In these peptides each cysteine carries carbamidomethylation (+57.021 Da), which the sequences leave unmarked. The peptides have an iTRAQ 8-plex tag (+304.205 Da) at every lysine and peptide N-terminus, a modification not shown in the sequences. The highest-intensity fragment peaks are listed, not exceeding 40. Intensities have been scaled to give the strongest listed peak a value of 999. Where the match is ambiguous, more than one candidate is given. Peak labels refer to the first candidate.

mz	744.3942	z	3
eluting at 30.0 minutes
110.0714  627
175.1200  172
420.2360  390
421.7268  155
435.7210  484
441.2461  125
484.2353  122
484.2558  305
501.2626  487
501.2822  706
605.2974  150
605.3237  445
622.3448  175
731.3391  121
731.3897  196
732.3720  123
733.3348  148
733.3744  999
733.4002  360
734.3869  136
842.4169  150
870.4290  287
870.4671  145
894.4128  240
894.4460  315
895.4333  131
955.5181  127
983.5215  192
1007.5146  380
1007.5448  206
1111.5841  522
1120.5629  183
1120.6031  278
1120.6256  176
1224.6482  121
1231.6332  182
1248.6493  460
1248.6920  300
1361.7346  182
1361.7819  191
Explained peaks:
mz,ion
175.1200,y1
501.2822,y5
894.4460,y8
1007.5146,y9
1120.6031,y10
1248.6493,y11
1361.7346,y12
420.2360,b1
605.3237,b3
733.3744,b4
870.4290,b5
435.7210,b5++
983.5215,b6
1111.5841,b7
1224.6482,b8
484.2558,y5-NH3
1231.6332,y11-NH3
110.0714,imm(H)
Rank 1: DGQQHIQLLYTEPGATR (confidence 0.99)
Elemental formula: C90[13C]7H155N28[15N]O31 | Explained intensity: 63% | Bonds covered: 10 of 16 | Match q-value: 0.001 | Protein: Thrombospondin-like N-terminal domain-containing protein (COL18A1, A0ABI7ZPG2) | Protein positions: 316-332

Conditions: Sampled organism(s): Felis catus. Sample conditions: time: 7 days post-infection. The peptides come from proteins digested with trypsin. Instrument of acquisition: TripleTOF 5600.